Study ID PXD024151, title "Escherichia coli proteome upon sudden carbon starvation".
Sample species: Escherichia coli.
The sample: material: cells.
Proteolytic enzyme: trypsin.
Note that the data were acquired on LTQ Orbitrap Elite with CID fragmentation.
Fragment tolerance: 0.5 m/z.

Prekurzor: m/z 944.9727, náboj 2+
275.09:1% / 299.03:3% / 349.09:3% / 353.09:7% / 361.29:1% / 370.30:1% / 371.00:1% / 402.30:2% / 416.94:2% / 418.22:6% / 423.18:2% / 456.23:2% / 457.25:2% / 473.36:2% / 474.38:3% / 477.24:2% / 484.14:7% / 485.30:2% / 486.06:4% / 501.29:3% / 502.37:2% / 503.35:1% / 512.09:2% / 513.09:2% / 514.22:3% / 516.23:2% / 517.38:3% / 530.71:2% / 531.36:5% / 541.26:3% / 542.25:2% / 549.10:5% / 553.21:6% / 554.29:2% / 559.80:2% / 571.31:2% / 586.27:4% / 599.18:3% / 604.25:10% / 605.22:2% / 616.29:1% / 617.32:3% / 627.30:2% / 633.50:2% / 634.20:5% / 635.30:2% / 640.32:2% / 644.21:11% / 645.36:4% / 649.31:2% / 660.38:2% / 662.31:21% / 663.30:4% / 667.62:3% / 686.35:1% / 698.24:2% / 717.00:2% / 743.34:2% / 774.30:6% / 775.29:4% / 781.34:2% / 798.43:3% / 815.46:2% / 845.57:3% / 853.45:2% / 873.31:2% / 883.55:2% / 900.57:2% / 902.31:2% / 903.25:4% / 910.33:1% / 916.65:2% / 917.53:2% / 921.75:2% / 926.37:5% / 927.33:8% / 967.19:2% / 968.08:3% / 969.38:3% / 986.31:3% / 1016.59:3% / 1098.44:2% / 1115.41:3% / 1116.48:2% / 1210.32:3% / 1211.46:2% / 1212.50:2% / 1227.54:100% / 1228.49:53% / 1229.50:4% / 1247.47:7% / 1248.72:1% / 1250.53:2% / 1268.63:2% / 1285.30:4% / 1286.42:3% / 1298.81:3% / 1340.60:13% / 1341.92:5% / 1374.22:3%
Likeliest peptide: GMC[Carbamidomethyl]SLIPNLEGISDNIR (secure, 99%)
Mods: carbamidomethylation on C3 | Calculated monoisotopic mass: 1887.9183 Da | Intensity explained: 55% | Cleavages seen: 7 of 16 | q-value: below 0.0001 | Species: Escherichia coli
Peak identities:
349.09,b3
549.10,b5
586.27,y5-H2O
604.25,y5
605.22,y5 13C
634.20,a6
644.21,b6-H2O
645.36,b6-H2O 13C
662.31,b6
663.30,b6 13C
774.30,y7
775.29,y7 13C
873.31,b8
969.38,b9-NH3
986.31,b9
1016.59,y9
1115.41,b10
1116.48,b10 13C
1227.54,y11
1228.49,y11 13C
1340.60,y12